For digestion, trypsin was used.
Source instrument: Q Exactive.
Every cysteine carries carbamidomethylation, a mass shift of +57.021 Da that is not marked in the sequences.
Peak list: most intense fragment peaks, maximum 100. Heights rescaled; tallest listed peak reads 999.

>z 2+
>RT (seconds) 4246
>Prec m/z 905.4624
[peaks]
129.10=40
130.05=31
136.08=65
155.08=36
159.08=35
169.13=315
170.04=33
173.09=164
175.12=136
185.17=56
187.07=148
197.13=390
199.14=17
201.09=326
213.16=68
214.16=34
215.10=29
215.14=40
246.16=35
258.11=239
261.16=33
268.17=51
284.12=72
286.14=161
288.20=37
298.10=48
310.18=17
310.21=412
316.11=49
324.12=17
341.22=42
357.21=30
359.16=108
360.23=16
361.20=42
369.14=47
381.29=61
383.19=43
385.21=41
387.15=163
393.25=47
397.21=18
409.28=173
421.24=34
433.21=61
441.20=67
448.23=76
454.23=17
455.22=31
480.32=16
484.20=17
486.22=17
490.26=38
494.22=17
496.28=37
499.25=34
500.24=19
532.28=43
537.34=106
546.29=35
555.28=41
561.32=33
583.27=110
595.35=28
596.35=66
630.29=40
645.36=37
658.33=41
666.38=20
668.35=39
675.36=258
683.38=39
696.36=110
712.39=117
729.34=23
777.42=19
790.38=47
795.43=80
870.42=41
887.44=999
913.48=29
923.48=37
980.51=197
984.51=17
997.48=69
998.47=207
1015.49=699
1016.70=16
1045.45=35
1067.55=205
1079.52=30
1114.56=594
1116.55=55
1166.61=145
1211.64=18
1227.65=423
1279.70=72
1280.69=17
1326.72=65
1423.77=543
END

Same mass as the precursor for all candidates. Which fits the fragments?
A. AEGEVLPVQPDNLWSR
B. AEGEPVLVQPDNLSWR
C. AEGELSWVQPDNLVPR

Option B. Counting the matched b and y ions gives 18 for A, 21 for B and 7 for C.

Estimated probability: 0.99
Fragment assignments:
m/z 175.12: y1
m/z 361.20: y2
m/z 448.23: y3
m/z 561.32: y4
m/z 675.36: y5
m/z 790.38: y6
m/z 887.44: y7
m/z 1015.49: y8
m/z 1114.56: y9
m/z 1227.65: y10
m/z 1326.72: y11
m/z 1423.77: y12
m/z 712.39: y12 2+
m/z 201.09: b2
m/z 258.11: b3
m/z 387.15: b4
m/z 484.20: b5
m/z 583.27: b6
m/z 696.36: b7
m/z 795.43: b8
m/z 923.48: b9
m/z 658.33: y5-NH3
m/z 870.42: y7-NH3
m/z 997.48: y8-H2O
m/z 998.47: y8-NH3
m/z 499.25: y8-H2O 2+
m/z 369.14: b4-H2O
m/z 173.09: a2
m/z 359.16: a4
m/z 555.28: a6
m/z 159.08: internal-EG-CO
m/z 169.13: internal-PV-CO
m/z 185.17: internal-VL-CO
m/z 187.07: internal-EG
m/z 197.13: internal-PV
m/z 213.16: internal-VL
m/z 284.12: internal-GEP
m/z 298.10: internal-EGE-H2O
m/z 310.21: internal-PVL
m/z 316.11: internal-EGE
m/z 341.22: internal-LVQ
m/z 383.19: internal-GEPV
m/z 409.28: internal-PVLV
m/z 537.34: internal-PVLVQ